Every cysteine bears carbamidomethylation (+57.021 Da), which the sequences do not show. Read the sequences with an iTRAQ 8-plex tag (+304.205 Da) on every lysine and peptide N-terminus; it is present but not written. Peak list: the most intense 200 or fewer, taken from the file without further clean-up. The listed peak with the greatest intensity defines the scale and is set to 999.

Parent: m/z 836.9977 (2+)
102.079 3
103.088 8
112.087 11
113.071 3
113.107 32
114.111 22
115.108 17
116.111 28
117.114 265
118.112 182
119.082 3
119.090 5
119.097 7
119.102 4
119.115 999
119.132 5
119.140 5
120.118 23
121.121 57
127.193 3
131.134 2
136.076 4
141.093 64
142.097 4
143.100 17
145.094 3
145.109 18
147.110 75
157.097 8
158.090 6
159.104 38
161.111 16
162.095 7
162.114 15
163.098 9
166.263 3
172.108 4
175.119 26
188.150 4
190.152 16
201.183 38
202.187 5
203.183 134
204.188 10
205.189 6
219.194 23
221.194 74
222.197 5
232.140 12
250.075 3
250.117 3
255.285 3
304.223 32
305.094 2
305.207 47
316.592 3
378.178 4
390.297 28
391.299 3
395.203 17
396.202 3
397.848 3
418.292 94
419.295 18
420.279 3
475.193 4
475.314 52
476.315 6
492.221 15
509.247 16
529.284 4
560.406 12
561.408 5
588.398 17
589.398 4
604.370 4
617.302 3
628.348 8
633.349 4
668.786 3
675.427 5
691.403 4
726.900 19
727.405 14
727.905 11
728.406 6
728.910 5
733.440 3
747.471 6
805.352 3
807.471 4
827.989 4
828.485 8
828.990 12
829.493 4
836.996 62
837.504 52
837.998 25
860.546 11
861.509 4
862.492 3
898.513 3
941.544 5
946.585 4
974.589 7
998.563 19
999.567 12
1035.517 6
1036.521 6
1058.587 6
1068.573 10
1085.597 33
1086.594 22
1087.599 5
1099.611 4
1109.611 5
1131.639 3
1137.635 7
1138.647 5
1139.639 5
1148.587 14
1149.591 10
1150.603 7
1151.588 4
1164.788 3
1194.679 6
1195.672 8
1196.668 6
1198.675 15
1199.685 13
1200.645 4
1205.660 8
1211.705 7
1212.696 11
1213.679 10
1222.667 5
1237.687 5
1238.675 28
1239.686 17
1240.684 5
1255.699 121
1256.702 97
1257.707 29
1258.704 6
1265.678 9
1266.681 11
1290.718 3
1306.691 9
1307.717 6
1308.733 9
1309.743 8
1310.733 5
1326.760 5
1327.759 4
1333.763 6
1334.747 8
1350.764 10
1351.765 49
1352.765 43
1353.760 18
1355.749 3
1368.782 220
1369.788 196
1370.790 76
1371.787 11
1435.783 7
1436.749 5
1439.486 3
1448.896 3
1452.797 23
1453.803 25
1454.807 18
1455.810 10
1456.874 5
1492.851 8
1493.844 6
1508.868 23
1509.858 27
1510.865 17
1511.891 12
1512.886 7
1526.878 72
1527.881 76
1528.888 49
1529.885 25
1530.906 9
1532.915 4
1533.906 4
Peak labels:
m/z 175.12: y1
m/z 232.14: y2
m/z 395.20: y3
m/z 509.25: y4
m/z 941.54: y5
m/z 998.56: y6
m/z 1085.60: y7
m/z 1198.68: y8
m/z 1255.70: y9
m/z 628.35: y9^2
m/z 418.29: b1
m/z 475.31: b2
m/z 588.40: b3
m/z 675.43: b4
m/z 158.09: y1-NH3
m/z 378.18: y3-NH3
m/z 492.22: y4-NH3
m/z 1068.57: y7-NH3
m/z 1237.69: y9-H2O
m/z 1238.68: y9-NH3
m/z 390.30: a1
m/z 560.41: a3
m/z 827.99: prec-H2O^2
m/z 828.49: prec-NH3^2
m/z 837.00: prec^2
m/z 604.37: GKN internal
m/z 691.40: SGKN internal
m/z 112.09: Imm-R-NH3
m/z 136.08: Imm-Y
m/z 113.11: tag reporter
m/z 114.11: tag reporter
m/z 115.11: tag reporter
m/z 116.11: tag reporter
m/z 117.11: tag reporter
m/z 118.11: tag reporter
m/z 119.10: tag reporter
m/z 119.12: tag reporter
m/z 120.12: tag reporter
m/z 121.12: tag reporter
m/z 391.30: a1 iso1
m/z 419.30: b1 iso1
m/z 476.32: b2 iso1
m/z 561.41: a3 iso1
m/z 589.40: b3 iso1
m/z 828.99: prec-NH3^2 iso1
m/z 829.49: prec-NH3^2 iso2
m/z 837.50: prec^2 iso1
m/z 999.57: y6 iso1
m/z 1086.59: y7 iso1
m/z 1087.60: y7 iso2
m/z 1199.69: y8 iso1
m/z 1239.69: y9-NH3 iso1
m/z 1240.68: y9-NH3 iso2
m/z 1256.70: y9 iso1
m/z 1257.71: y9 iso2
m/z 1258.70: y9 iso3
Best hit: LGLSGKNYGR
Confidence: 0.99
Modifications: only the fixed ones; Formula: C60[13C]14H125N21[15N]2O20; Theoretical neutral mass: 1671.9882 Da; Precursor error: -4.4 ppm; Cleavages seen: 9 of 9; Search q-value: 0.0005; Protein: Ribulose bisphosphate carboxylase large chain (rbcL, Q9TK52); Protein's organism: Phaeodactylum tricornutum; Order taken from the database: none

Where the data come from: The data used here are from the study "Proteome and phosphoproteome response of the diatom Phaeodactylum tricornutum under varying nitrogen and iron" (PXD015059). Source species: Phaeodactylum tricornutum. Protease: trypsin. Which instrument? LTQ Orbitrap Velos.